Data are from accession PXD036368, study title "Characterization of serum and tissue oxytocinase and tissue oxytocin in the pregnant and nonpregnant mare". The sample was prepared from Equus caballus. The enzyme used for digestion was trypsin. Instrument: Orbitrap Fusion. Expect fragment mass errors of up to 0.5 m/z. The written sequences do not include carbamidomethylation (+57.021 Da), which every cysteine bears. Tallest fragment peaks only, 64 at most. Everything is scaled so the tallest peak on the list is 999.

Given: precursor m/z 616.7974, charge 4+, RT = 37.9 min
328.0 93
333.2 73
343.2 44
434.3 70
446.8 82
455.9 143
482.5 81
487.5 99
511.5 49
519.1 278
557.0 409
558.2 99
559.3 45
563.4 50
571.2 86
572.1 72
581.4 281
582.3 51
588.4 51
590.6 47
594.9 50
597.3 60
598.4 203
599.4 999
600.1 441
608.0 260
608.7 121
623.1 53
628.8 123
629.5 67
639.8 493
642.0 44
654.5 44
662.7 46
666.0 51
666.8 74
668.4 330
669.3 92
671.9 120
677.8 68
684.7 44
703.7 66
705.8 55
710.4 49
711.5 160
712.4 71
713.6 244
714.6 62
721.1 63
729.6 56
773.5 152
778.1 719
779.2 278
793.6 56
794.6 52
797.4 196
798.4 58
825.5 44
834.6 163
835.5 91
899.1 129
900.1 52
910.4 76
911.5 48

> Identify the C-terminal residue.
It is lysine (K).

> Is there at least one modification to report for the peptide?
No modifications to list.

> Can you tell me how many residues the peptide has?
21 amino acid residues.

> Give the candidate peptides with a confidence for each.
VVHHEFTLGEEFELESFTGEK [almost certain]

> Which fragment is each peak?
333.2  y3+
434.3  y4+
581.4  y5+
668.4  y6+
797.4  y7+
910.4  y8+
455.9  y8++
482.5  b8++
639.8  b11++
713.6  b12++
778.1  b13++
519.1  b13+++
834.6  b14++
557.0  b14+++
899.1  b15++
600.1  b15+++
628.8  b16+++
711.5  b18+++
582.3  y5+ M+1
669.3  y6+ M+1
798.4  y7+ M+1
911.5  y8+ M+1

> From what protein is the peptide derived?
Fatty acid-binding protein, liver (FABP1, F6UL59), residues 58 to 78.

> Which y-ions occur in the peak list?
y3, y4, y5, y6, y7 and y8.

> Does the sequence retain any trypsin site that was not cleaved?
Count: 0.

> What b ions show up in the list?
b8, b11, b12, b13, b14, b15, b16 and b18.